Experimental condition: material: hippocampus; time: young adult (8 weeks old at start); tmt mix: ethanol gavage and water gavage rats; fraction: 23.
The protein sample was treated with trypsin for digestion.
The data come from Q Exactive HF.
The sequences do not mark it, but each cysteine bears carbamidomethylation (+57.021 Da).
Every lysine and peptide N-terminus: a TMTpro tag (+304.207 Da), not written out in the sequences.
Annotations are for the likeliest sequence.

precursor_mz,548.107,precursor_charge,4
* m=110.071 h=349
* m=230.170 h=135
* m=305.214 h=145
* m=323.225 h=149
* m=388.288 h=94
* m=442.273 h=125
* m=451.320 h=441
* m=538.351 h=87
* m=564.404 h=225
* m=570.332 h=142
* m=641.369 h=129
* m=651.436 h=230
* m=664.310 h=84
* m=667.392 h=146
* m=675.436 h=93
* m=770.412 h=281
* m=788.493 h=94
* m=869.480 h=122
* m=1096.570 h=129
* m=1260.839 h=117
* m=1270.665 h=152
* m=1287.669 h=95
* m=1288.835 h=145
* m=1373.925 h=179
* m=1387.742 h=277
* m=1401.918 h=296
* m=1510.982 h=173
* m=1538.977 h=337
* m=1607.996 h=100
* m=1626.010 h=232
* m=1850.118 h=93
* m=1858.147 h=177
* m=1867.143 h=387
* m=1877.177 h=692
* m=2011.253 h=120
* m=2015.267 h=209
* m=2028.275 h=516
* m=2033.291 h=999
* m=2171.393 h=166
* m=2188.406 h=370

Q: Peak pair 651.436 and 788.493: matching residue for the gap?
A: The gap comes to 137.057. The residue that fits is histidine (H), residue mass 137.059.

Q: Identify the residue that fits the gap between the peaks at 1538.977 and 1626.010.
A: The residue matching the gap of 87.033 is serine (S), residue mass 87.032.

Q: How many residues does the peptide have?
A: Its length is 11 residues.

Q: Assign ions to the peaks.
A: imm(H) = 110.071; whole tag = 305.214; y1 = 451.320; y2 = 564.404; y3 = 651.436; y4 = 788.493; a6 = 1260.839; b6 = 1288.835; a7 = 1373.925; b7 = 1401.918; a8 = 1510.982; b8 = 1538.977; b9-H2O = 1607.996; b9 = 1626.010

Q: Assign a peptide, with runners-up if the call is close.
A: QKRPAVLHSLK
Confidence: high

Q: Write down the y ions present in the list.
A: y1, y2, y3 and y4.

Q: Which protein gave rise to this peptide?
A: Syntaxin-binding protein 5 (Stxbp5, Q9WU70), residues 130 to 140.

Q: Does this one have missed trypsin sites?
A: missed=1; after K2.